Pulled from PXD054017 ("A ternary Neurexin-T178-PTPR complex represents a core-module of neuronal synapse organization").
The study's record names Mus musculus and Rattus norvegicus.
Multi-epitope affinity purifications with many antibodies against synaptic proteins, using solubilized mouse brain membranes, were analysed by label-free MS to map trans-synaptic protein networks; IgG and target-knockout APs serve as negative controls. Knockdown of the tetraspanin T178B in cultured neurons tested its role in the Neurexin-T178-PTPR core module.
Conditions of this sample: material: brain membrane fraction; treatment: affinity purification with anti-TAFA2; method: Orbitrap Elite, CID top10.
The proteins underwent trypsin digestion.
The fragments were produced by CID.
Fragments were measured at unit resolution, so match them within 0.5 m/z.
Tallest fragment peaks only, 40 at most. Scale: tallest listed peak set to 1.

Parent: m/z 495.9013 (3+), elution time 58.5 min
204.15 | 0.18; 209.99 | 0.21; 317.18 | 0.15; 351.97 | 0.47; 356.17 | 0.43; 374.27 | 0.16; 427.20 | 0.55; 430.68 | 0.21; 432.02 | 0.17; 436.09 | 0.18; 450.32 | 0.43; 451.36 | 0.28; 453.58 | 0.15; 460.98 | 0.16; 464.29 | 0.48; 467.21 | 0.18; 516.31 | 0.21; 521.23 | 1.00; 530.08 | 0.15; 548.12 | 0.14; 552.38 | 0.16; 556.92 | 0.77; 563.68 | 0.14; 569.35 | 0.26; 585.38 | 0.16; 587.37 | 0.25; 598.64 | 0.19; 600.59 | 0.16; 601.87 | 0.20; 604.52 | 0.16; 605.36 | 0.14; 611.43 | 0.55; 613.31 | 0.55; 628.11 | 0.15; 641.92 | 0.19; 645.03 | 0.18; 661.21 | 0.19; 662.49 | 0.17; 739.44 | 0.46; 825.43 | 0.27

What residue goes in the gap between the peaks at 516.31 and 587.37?
That is a gap of 71.06, so it matches alanine (A) (residue mass 71.04).

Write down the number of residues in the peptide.
13 residues.

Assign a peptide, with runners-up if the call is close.
EMLAAAC(+57.02)QM(+15.99)FLGK
Certainty: confident

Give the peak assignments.
204.15 is y(2) | 317.18 is y(3) | 464.29 is y(4) | 611.43 is y(5) | 739.44 is y(6) | 450.32 is y(7)^2 | 521.23 is y(9)^2 | 556.92 is y(10)^2 | 613.31 is y(11)^2 | 374.27 is b(3) | 516.31 is b(5) | 587.37 is b(6) | 585.38 is b(10)^2 | 641.92 is b(11)^2 | 356.17 is b(3)-H2O | 427.20 is b(4)-H2O | 569.35 is b(6)-H2O

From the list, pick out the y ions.
y2, y3, y4, y5, y6, y7, y9, y10 and y11.

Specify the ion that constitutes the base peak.
The signal at m/z 521.23 is annotated y(9)^2: the last 9 residues (AACQMFLGK), charge 2+.

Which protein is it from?
Flotillin-1 (Flot1, O08917, Mus musculus), residues 79 to 91 (not unique: other genes encoding it, 2).

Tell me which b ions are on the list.
b3, b5, b6, b10 and b11.